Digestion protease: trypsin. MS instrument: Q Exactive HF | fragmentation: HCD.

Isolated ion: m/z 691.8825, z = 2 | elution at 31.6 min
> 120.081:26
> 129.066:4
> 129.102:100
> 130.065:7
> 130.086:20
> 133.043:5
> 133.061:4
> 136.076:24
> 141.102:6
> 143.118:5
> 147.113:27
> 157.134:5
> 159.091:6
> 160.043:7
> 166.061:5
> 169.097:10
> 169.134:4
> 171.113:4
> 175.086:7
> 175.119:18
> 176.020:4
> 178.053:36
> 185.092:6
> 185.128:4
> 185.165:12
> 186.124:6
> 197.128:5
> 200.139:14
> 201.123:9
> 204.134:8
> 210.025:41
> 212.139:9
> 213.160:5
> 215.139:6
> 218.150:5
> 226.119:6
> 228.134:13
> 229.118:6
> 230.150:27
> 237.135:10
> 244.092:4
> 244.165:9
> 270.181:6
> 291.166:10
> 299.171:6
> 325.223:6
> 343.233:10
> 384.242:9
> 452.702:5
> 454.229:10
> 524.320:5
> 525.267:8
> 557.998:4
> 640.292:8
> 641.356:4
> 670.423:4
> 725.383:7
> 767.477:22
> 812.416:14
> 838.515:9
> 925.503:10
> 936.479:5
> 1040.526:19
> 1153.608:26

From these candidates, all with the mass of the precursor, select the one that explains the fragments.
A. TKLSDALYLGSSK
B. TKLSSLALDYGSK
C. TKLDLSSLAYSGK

C: TKLDLSSLAYSGK.

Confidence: 99%
Fragment ions: 129.102 -> y1-18, 130.086 -> y1-17, 136.076 -> immonium Y, 147.113 -> y1, 186.124 -> y2-18, 204.134 -> y2, 212.139 -> b2-18, 230.150 -> b2, 291.166 -> y3, 325.223 -> b3-18, 343.233 -> b3, 454.229 -> y4, 525.267 -> y5, 641.356 -> y12^2, 725.383 -> y7, 812.416 -> y8, 925.503 -> y9, 1040.526 -> y10, 1153.608 -> y11